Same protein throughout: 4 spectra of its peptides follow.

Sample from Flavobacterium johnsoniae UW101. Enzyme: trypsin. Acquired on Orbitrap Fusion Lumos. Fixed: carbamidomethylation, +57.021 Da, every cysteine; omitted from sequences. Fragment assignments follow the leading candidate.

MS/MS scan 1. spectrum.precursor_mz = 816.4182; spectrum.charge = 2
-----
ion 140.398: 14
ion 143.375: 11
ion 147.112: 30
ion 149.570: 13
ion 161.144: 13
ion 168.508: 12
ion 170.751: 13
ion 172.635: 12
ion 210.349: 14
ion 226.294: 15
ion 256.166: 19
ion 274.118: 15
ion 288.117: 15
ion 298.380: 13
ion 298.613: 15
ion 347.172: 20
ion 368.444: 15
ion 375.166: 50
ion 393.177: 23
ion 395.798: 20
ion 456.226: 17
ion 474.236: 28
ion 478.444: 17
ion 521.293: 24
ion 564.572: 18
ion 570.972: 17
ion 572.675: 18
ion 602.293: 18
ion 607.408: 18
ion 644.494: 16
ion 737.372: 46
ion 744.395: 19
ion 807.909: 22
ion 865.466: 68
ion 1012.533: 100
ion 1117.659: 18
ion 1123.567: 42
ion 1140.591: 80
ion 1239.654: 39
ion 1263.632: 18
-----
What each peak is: 147.112 (y1) | 521.293 (y5) | 737.372 (y7) | 865.466 (y8) | 1012.533 (y9) | 1140.591 (y10) | 1239.654 (y11) | 744.395 (y13++) | 393.177 (b4) | 1123.567 (y10-NH3) | 274.118 (b3-H2O) | 375.166 (b4-H2O) | 474.236 (b5-H2O) | 602.293 (b6-H2O) | 807.909 (precursor-NH3++)
Best hit: GSFTVQFKSESTSVK 99%

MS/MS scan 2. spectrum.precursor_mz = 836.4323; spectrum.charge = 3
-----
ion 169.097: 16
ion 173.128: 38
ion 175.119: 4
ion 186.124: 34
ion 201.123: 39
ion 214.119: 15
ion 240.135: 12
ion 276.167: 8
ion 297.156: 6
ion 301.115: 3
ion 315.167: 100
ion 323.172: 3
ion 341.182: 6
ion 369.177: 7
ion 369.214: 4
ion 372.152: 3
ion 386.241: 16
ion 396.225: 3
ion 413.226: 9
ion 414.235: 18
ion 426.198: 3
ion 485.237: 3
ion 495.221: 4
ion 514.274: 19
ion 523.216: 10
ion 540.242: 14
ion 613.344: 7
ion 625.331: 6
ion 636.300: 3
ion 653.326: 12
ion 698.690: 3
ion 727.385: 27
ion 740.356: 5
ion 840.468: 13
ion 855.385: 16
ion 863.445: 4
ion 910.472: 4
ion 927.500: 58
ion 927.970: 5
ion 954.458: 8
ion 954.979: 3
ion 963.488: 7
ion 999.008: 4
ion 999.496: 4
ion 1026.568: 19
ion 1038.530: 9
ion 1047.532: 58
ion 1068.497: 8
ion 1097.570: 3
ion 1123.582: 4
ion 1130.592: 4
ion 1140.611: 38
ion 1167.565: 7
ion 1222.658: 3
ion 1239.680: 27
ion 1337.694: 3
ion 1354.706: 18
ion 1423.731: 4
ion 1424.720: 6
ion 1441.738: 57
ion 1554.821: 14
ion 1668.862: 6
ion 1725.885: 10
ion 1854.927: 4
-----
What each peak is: 175.119 (y1) | 276.167 (y2) | 413.226 (y3) | 514.274 (y4) | 613.344 (y5) | 727.385 (y6) | 840.468 (y7) | 927.500 (y8) | 1026.568 (y9) | 1140.611 (y10) | 1239.680 (y11) | 1354.706 (y12) | 1441.738 (y13) | 1554.821 (y14) | 1668.862 (y15) | 1725.885 (y16) | 863.445 (y16++) | 1854.927 (y17) | 927.970 (y17++) | 963.488 (y18++) | 999.008 (y19++) | 1047.532 (y20++) | 201.123 (b2) | 315.167 (b3) | 414.235 (b4) | 910.472 (y8-NH3) | 1123.582 (y10-NH3) | 1222.658 (y11-NH3) | 1423.731 (y13-H2O) | 1424.720 (y13-NH3) | 954.979 (y18-NH3++) | 1038.530 (y20-H2O++) | 297.156 (b3-H2O) | 396.225 (b4-H2O) | 173.128 (a2) | 386.241 (a4) | 169.097 (int PA) | 186.124 (int VN-CO) | 214.119 (int VN) | 240.135 (int PAA) | 301.115 (int EGN) | 369.177 (int PAAE) | 372.152 (int AEGN) | 426.198 (int PAAEG) | 540.242 (int PAAEGN)
Best hit: TVNVPAAEGNISDVNVSINVTHTR 99%

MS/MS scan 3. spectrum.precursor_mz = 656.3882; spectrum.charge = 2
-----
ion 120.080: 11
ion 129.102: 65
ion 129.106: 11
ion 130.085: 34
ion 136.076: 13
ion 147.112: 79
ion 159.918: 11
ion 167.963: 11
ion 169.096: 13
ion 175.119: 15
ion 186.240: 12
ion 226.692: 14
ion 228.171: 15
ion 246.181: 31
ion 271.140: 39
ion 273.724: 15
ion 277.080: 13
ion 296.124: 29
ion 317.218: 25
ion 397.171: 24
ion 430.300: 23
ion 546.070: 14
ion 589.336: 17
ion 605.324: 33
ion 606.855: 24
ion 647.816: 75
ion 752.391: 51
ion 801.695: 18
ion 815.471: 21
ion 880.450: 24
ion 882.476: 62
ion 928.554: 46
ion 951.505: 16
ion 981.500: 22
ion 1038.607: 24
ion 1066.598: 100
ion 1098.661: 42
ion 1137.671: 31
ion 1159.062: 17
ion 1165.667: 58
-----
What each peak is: 147.112 (y1) | 246.181 (y2) | 317.218 (y3) | 430.300 (y4) | 815.471 (y7) | 928.554 (y8) | 1098.661 (y10) | 606.855 (y11++) | 271.140 (b3) | 882.476 (b8) | 1066.598 (b10) | 1165.667 (b11) | 129.102 (y1-H2O) | 130.085 (y1-NH3) | 228.171 (y2-H2O) | 1038.607 (a10) | 1137.671 (a11)
Best hit: VNGILNRDLAVK 99%

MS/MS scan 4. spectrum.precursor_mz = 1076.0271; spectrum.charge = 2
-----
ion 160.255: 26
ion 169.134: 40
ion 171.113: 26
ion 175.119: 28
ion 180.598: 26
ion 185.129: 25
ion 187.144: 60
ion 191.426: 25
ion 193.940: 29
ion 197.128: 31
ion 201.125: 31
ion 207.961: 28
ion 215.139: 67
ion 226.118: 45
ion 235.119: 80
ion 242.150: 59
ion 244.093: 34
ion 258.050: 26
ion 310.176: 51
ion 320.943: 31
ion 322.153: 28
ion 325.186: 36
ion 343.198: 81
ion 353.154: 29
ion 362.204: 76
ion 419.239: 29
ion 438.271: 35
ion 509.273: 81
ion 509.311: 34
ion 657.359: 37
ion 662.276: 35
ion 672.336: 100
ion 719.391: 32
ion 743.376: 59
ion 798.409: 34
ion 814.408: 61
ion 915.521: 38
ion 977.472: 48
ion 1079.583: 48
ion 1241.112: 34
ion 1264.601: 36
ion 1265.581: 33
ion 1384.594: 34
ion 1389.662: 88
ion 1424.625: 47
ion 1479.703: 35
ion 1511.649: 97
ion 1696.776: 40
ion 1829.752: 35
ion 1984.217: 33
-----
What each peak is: 362.204 (y4) | 509.273 (y5) | 672.336 (y6) | 743.376 (y7) | 814.408 (y8) | 977.472 (y9) | 1424.625 (y13) | 1511.649 (y14) | 215.139 (b2) | 343.198 (b3) | 1479.703 (b14) | 197.128 (b2-H2O) | 325.186 (b3-H2O) | 438.271 (b4-H2O) | 509.311 (b5-H2O) | 187.144 (a2) | 185.129 (int LA) | 201.125 (int LS) | 242.150 (int LQ)
Best hit: TLQLALSCTGEYAAYFGGTK 99%

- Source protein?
  Proprotein convertase, P (Fjoh_0798, A5FLU4).

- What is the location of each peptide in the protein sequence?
  TLQLALSCTGEYAAYFGGTK (194-213), VNGILNRDLAVK (227-238), TVNVPAAEGNISDVNVSINVTHTR (678-701), GSFTVQFKSESTSVK (818-832).

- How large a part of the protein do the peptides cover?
  Residues covered: 71; residues in the protein: 886; coverage: 8%.